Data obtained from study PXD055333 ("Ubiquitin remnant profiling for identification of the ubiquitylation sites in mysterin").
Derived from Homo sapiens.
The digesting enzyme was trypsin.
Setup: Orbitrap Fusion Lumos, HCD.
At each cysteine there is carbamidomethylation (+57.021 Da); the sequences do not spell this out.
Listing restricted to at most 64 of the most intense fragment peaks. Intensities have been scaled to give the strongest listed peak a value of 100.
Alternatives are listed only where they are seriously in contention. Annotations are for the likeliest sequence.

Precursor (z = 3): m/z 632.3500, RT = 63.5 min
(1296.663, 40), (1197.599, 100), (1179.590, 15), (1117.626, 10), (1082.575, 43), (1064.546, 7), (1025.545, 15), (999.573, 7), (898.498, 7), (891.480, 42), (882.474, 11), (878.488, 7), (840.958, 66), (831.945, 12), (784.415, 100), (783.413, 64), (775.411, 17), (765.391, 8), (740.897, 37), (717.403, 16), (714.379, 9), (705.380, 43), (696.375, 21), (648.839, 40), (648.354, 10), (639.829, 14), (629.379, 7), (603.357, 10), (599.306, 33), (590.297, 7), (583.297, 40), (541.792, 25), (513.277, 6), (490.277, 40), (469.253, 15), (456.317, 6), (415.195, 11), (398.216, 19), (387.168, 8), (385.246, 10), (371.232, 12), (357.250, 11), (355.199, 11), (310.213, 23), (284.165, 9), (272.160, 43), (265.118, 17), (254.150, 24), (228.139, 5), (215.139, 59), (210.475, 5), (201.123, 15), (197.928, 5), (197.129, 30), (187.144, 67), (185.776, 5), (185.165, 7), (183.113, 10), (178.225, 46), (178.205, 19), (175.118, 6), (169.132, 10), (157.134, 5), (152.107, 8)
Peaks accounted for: y15++ at 784.415; y11+ at 1197.599; a2+ at 187.144; y16++ at 840.958; y8+ at 783.413; b2+ at 215.139; y10+ at 1082.575; internal-LSA at 272.160; y13++ at 705.380; y17++ at 891.480; y12++ at 648.839; y12+ at 1296.663; y6+ at 583.297; y14++ at 740.897; y11++ at 599.306; b2-H2O+ at 197.129; y10++ at 541.792; internal-LSA-H2O at 254.150; b3-H2O+ at 310.213; y7+ at 696.375; y4+ at 398.216; y15-H2O++ at 775.411; y5+ at 469.253; y9+ at 1025.545; internal-LS at 201.123; y11-H2O+ at 1179.590; y12-H2O++ at 639.829; internal-SALV at 371.232; y16-H2O++ at 831.945; internal-DGK[GG] at 415.195; y17-H2O++ at 882.474; internal-LSAL at 385.246; internal-LS-H2O at 183.113; y11-H2O++ at 590.297; y9++ at 513.277
Candidates, best first: {"LTLSALVDGK[GG]SINAGGHK": "99%"}
Molecular formula: C81H139N25O27; Theoretical neutral mass: 1894.0272 Da; Matched intensity: 78%; Bond coverage: 14 of 17; Observed mass: 1894.028 Da; Order taken from the database: G15-K18